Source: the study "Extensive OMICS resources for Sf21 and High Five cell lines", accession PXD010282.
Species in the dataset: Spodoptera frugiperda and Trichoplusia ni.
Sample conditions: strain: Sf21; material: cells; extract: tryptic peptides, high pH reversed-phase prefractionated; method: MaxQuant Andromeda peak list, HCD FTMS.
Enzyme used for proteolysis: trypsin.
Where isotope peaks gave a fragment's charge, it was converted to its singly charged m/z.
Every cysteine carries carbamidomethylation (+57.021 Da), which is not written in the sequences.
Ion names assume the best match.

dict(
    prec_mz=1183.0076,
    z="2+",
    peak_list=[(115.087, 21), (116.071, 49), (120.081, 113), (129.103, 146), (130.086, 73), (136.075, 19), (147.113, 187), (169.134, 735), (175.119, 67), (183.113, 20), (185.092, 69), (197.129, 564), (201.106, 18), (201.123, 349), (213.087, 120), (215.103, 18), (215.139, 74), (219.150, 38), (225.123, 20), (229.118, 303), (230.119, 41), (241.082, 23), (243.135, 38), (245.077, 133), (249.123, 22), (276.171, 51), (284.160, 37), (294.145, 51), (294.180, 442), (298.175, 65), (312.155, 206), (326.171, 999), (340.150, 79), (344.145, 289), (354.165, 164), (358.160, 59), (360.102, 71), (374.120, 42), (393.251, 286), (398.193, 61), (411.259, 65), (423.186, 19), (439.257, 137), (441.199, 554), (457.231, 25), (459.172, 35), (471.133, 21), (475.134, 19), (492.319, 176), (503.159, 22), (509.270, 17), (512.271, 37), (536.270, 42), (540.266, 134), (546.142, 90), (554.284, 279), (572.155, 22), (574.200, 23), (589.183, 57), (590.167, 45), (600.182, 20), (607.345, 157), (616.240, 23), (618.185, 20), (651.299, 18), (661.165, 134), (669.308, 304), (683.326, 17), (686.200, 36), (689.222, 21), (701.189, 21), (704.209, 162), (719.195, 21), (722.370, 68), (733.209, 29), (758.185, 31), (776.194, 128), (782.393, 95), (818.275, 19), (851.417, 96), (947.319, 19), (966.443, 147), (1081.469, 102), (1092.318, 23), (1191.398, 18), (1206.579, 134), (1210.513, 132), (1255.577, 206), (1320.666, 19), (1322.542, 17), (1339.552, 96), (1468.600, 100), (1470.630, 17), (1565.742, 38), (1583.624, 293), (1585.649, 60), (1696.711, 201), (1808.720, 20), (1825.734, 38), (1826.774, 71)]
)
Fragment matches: internal LDP at 326.171, internal PV-CO at 169.134, internal PV at 197.129, b4 at 441.199, y2 at 294.180, a2 at 201.123, b6 at 669.308, b2 at 229.118, y13 at 1583.624, b3 at 344.145, y3 at 393.251, internal PVEID at 554.284, internal DPV at 312.155, y14 at 1696.711, y1 at 147.113, y4 at 492.319, y5 at 607.345, y8 at 966.443, y1-H2O at 129.103, internal PVEI at 439.257, b5 at 540.266, internal DE at 245.077, y10 at 1210.513, internal DP at 213.087, imm F at 120.081, y9 at 1081.469, y12 at 1468.600, y7 at 851.417, y11 at 1339.552, b7 at 782.393, internal EID-H2O at 340.150, internal EI-CO at 215.139, y1-NH3 at 130.086, internal EDD at 360.102, internal DP-CO at 185.092, y6 at 722.370, internal EID at 358.160, y2-H2O at 276.171, internal DEE at 374.120, b2 isotope at 230.119, y15 at 1825.734, internal EI at 243.135, a5 at 512.271, internal EDDV at 459.172, internal VEID at 457.231, internal DEEE at 503.159, y15-NH3 at 1808.720, internal EI-H2O at 225.123, internal DDED at 475.134, b4-H2O at 423.186, internal DV at 215.103, b6-H2O at 651.299, internal PVEIDE at 683.326
Ranked matches:
- DLDPVEIDEEEDDEDDVVFK (high)
Mods: none; Molecular formula: C100H149N21O45; Calculated mass: 2364.0016 Da; Bonds covered: 18 of 19; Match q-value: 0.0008; Observed mass: 2364.001 Da